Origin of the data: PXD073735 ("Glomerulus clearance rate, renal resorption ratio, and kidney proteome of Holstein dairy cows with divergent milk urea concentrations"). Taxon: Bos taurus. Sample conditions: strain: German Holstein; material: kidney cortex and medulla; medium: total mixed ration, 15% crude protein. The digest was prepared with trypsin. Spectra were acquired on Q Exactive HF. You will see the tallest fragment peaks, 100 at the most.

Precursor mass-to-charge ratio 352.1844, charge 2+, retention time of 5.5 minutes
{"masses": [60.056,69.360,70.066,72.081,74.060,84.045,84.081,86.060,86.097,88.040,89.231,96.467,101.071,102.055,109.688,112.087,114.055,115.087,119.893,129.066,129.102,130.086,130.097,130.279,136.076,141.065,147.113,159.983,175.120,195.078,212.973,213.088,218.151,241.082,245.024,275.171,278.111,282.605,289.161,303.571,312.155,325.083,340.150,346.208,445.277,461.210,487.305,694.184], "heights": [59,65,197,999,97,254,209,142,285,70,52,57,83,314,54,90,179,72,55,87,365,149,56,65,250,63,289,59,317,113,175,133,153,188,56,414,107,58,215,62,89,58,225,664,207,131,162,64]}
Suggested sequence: EEVAGAK 0.99
Mods: none; Molecular formula: C29H50N8O12; Calculated mass: 702.3548 Da; Precursor error: -0.8 ppm; Matched intensity: 55%; Backbone bonds with an ion: 5 of 6; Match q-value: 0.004; Protein's organism: Bos taurus; Neutral mass: 702.354 Da
Peak labels: 72.081: Imm-V | 84.045: Imm-E-H2O | 84.081: Imm-K-NH3 | 101.071: int(AG-CO) | 102.055: a(1) | 129.066: int(AG) | 129.102: y(1)-H2O | 130.086: y(1)-NH3 | 147.113: y(1) | 218.151: y(2) | 241.082: b(2)-H2O | 275.171: y(3) | 340.150: b(3)-H2O | 346.208: y(4) | 445.277: y(5)